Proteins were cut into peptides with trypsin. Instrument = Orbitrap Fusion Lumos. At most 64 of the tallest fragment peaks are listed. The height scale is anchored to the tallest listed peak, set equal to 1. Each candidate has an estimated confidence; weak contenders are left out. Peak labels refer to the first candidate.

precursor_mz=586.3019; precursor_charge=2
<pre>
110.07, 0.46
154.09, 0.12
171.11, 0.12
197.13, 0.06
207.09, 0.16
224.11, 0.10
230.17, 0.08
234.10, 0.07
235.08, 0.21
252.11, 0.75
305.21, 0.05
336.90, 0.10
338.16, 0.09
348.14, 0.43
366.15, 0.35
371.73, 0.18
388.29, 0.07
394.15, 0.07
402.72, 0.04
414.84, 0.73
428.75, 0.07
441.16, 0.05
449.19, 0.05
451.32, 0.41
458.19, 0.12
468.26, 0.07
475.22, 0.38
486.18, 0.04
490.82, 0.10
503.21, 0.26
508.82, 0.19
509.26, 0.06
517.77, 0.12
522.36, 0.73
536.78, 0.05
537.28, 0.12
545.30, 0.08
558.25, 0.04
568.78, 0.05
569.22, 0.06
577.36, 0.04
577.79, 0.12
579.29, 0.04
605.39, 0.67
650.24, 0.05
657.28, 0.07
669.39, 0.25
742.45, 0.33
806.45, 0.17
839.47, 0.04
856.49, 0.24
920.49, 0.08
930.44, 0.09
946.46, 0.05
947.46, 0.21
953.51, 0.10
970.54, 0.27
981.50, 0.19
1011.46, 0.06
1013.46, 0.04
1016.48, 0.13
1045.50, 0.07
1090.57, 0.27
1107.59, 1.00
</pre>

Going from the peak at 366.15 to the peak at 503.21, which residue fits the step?
The separation is 137.06, consistent with histidine (H) at residue mass 137.06.

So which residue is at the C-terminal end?
It is lysine (K).

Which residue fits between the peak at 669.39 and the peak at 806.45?
Subtraction gives 137.06, which matches the residue mass of histidine (H) (137.06).

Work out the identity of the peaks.
imm. H (110.07), a2 (224.11), b2-H2O (234.10), b2-NH3 (235.08), b2 (252.11), tag ion (305.21), a3 (338.16), b3-H2O (348.14), b3 (366.15), y1 (451.32), a4 (475.22), b4-NH3 (486.18), b4 (503.21), y6-NH3^2+ (509.26), y6^2+ (517.77), y2 (522.36), prec-NH3^2+ (577.79), y3-CH4SO (605.39), b5 (650.24), b6-CH4SO (657.28), y3 (669.39), y4-CH4SO (742.45), y4 (806.45), y5-CH4SO (856.49), y5 (920.49), y6-CH4SO (970.54)

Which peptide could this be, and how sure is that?
HNNHM[+15.9949]AK[+304.2071] (0.99)